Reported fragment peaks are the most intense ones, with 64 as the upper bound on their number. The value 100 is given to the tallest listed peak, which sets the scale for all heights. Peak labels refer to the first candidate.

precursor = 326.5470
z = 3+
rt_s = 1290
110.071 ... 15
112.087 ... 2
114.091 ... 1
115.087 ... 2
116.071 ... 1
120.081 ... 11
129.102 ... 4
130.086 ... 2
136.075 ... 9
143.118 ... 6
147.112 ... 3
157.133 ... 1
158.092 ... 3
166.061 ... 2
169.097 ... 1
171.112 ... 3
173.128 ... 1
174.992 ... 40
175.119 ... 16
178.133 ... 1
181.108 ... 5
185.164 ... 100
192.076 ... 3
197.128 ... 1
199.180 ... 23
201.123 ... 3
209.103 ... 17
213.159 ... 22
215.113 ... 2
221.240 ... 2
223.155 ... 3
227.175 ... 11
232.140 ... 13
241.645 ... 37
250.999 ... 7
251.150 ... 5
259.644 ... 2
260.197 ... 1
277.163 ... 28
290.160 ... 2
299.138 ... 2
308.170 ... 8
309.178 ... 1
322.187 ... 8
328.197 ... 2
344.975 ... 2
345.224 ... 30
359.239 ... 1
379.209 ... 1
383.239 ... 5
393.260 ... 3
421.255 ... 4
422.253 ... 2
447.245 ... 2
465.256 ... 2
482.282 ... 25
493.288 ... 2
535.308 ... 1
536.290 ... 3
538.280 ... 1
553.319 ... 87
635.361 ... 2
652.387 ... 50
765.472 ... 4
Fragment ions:
y1	175.119
y2	232.140
y3	345.224
y4	482.282
y4++	241.645
y5	553.319
y5++	277.163
y6	652.387
y7	765.472
y7++	383.239
b2	213.159
y1-NH3	158.092
y2-NH3	215.113
y3-NH3	328.197
y4-NH3	465.256
y5-NH3	536.290
y6-NH3	635.361
a2	185.164
int(VA-CO)	143.118
int(VA)	171.112
int(AH-CO)	181.108
int(II-CO)	199.180
int(AH)	209.103
int(HL-CO)	223.155
int(II)	227.175
int(HL)	251.150
int(VAH)	308.170
int(AHL)	322.187
int(AHLG)	379.209
int(IVAH)	421.255
imm(H)	110.071
imm(R-NH3)	112.087
Candidate peptides: {"VIIVAHLGR": 0.99}
Mods: none; Formula: C45H80N14O10; Calculated monoisotopic mass: 976.6182 Da; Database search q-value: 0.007

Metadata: Experimental condition: organism: Homo sapiens; material: ancient dental calculus; protein fraction: insoluble (GuHCl). Cleavage enzyme: trypsin.